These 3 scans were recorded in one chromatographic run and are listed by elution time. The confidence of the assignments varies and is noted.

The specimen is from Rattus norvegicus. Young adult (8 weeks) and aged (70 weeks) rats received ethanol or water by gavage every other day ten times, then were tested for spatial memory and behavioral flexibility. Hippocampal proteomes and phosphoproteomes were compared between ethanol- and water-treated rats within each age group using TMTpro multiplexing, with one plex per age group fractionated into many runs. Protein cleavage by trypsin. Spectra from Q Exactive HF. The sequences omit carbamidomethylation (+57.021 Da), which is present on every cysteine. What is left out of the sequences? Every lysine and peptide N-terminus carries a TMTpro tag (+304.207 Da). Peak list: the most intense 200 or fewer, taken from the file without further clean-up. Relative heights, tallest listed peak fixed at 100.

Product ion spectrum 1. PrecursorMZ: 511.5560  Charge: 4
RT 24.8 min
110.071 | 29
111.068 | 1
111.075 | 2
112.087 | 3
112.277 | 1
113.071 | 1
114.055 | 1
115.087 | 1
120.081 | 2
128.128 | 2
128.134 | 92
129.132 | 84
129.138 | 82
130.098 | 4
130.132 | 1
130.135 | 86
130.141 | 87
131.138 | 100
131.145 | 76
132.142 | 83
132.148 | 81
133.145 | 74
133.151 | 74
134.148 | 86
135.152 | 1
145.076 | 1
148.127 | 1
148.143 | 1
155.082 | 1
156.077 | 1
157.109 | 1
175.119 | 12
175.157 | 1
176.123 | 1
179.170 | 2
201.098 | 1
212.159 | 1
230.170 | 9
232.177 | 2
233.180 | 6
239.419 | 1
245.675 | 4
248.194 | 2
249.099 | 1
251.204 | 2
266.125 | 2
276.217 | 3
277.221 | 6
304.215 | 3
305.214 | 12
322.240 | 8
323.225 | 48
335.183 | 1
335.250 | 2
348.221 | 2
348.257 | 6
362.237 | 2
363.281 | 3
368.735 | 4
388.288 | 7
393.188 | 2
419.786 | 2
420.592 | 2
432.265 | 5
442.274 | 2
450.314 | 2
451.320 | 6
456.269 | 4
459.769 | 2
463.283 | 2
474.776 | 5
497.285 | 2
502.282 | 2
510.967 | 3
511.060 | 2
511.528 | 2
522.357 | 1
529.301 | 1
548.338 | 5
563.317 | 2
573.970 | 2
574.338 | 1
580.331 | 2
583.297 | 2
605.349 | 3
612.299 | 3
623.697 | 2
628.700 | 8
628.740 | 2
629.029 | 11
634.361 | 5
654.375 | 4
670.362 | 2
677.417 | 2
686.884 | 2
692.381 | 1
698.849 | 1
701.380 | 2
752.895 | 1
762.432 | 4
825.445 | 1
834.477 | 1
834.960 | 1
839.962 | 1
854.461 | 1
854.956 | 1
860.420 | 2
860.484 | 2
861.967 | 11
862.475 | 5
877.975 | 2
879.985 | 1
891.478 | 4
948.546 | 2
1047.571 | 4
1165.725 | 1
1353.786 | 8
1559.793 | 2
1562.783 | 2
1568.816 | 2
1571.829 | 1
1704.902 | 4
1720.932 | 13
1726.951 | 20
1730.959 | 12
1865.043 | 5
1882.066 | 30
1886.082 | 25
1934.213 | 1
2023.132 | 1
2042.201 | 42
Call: TKQEPDEKR
How sure: 0.70
Other candidates: other, probability 0.30
Observed mass: 2042.195 Da
Fragment ions: y1 at 175.119, y2^2 at 304.215, y3^2 at 368.735, y5 at 948.546, y5^2 at 474.776, b2^2 at 419.786, b4^2 at 548.338, b6^2 at 654.375, b8^3 at 623.697, y1-H2O at 157.109, R-NH3 immonium at 112.087, cleaved tag at 305.214, reporter ion at 128.128, reporter ion at 128.134, reporter ion at 129.132, reporter ion at 129.138, reporter ion at 130.132, reporter ion at 130.135, reporter ion at 130.141, reporter ion at 131.138, reporter ion at 131.145, reporter ion at 132.142, reporter ion at 132.148, reporter ion at 133.145, reporter ion at 133.151, reporter ion at 134.148, reporter ion at 135.152, y1 13C at 176.123

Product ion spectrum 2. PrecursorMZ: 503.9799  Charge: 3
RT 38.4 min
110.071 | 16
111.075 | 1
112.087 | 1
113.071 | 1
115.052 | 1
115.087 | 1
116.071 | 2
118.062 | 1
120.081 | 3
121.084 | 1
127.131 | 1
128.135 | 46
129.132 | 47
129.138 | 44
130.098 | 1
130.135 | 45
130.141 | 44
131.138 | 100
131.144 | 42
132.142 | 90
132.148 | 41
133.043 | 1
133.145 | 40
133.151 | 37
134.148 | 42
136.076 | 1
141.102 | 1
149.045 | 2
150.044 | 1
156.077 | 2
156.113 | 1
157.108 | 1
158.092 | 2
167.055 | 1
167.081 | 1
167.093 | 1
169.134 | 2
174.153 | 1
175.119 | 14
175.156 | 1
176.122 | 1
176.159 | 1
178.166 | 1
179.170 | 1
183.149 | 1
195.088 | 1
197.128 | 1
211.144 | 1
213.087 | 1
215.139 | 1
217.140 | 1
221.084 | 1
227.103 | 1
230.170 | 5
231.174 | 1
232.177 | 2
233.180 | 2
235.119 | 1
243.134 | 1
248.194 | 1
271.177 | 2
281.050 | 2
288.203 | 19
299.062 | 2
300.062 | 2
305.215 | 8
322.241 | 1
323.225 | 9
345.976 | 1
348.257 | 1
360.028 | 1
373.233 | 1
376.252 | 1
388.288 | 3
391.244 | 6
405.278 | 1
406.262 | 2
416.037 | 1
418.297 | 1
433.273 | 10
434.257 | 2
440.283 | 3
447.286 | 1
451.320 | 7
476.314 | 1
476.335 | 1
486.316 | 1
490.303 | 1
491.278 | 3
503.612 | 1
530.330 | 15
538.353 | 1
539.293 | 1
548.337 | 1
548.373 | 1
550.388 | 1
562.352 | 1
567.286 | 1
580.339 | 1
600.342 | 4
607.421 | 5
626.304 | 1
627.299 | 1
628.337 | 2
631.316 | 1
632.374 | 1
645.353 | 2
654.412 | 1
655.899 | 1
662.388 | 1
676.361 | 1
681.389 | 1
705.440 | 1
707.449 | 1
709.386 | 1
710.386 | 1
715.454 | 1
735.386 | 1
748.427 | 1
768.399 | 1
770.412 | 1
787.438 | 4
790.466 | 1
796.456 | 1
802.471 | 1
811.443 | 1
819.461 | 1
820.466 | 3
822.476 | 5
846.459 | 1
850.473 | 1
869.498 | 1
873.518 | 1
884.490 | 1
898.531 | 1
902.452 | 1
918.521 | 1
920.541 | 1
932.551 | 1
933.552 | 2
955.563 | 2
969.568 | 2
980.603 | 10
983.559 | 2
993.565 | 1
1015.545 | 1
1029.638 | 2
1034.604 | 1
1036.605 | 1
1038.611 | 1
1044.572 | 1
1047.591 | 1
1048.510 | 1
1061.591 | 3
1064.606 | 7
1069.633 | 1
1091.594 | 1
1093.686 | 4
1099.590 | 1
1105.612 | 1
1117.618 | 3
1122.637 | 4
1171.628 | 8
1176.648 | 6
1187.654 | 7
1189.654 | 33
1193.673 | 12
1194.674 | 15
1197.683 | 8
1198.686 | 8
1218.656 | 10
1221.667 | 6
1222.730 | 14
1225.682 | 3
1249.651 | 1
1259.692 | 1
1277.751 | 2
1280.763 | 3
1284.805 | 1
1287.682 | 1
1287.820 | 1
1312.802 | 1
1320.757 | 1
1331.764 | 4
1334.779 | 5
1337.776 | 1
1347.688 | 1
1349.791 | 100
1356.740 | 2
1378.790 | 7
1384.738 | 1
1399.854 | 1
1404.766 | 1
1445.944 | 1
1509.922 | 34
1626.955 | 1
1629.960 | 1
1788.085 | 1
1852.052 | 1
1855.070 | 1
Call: QKDLELR
How sure: 0.90
Precursor error: +0.5 ppm | Species: Rattus norvegicus | Observed mass: 1508.918 Da
Fragment ions: y1 at 175.119, y2 at 288.203, y4 at 530.330, y5 at 645.353, b1 at 433.273, b3 at 980.603, b4 at 1093.686, b5 at 1222.730, y1-H2O at 157.108, y1-NH3 at 158.092, y2-NH3 at 271.177, y5-NH3 at 628.337, a1 at 405.278, p at 1509.922, R-NH3 immonium at 112.087, cleaved tag at 305.215, reporter ion at 127.131, reporter ion at 128.135, reporter ion at 129.132, reporter ion at 129.138, reporter ion at 130.135, reporter ion at 130.141, reporter ion at 131.138, reporter ion at 131.144, reporter ion at 132.142, reporter ion at 132.148, reporter ion at 133.145, reporter ion at 133.151, reporter ion at 134.148, y1 13C at 176.122

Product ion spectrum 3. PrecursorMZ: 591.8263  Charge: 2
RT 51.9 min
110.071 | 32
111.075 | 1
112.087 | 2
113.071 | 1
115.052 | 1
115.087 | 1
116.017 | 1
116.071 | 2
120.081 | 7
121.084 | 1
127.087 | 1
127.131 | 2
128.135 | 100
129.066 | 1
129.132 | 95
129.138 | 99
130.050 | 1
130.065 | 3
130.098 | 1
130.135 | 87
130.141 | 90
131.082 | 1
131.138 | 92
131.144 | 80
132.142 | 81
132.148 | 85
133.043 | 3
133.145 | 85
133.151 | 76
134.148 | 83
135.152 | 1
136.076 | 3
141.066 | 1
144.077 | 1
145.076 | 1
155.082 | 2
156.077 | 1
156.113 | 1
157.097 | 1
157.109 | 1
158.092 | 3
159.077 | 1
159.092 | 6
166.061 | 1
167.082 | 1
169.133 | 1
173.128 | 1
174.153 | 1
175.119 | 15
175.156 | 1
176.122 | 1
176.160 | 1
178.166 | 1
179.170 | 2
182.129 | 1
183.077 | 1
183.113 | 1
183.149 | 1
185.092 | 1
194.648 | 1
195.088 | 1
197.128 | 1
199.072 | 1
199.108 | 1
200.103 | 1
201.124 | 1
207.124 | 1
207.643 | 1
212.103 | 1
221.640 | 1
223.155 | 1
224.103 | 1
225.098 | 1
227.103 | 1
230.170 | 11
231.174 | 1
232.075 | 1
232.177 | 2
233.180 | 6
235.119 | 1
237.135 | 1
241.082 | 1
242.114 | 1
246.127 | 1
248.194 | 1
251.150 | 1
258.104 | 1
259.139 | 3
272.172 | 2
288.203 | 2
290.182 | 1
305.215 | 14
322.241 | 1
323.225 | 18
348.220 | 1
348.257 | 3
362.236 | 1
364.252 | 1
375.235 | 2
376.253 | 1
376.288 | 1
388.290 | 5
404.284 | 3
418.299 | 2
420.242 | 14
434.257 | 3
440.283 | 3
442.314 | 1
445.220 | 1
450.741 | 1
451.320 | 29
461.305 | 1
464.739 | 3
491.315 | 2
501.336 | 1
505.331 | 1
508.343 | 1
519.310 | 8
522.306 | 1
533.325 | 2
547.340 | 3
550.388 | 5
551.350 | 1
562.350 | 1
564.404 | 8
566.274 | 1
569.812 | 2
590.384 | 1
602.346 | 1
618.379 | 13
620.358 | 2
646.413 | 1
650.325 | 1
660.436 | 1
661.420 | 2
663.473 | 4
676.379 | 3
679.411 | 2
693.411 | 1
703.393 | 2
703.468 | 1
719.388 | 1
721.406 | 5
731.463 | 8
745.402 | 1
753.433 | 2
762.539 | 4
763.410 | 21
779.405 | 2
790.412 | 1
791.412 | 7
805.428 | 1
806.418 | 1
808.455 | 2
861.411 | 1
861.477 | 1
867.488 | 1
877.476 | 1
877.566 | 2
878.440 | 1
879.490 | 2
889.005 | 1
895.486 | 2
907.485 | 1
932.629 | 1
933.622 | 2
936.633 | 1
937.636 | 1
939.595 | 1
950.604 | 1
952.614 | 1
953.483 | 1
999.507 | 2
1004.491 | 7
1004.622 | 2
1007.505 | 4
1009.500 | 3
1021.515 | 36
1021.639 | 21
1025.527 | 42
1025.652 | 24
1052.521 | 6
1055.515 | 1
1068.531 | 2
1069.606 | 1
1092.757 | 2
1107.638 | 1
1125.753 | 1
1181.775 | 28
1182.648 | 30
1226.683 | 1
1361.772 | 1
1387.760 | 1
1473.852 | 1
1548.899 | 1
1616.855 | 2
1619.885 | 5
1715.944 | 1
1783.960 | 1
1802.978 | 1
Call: DLSTWTR
How sure: 0.70
Other candidates: other, probability 0.30
Observed mass: 1181.638 Da
Fragment ions: y1 at 175.119, y5 at 650.325, y6 at 763.410, b1 at 420.242, b2 at 533.325, b3 at 620.358, b4 at 721.406, b5 at 907.485, y1-H2O at 157.109, y1-NH3 at 158.092, y2-NH3 at 259.139, y3-NH3 at 445.220, y6-H2O at 745.402, b3-H2O at 602.346, b4-H2O at 703.393, a2 at 505.331, a4 at 693.411, a5 at 879.490, p at 1182.648, R-NH3 immonium at 112.087, W immonium at 159.092, cleaved tag at 305.215, reporter ion at 127.131, reporter ion at 128.135, reporter ion at 129.132, reporter ion at 129.138, reporter ion at 130.135, reporter ion at 130.141, reporter ion at 131.138, reporter ion at 131.144, reporter ion at 132.142, reporter ion at 132.148, reporter ion at 133.145, reporter ion at 133.151, reporter ion at 134.148, reporter ion at 135.152, y1 13C at 176.122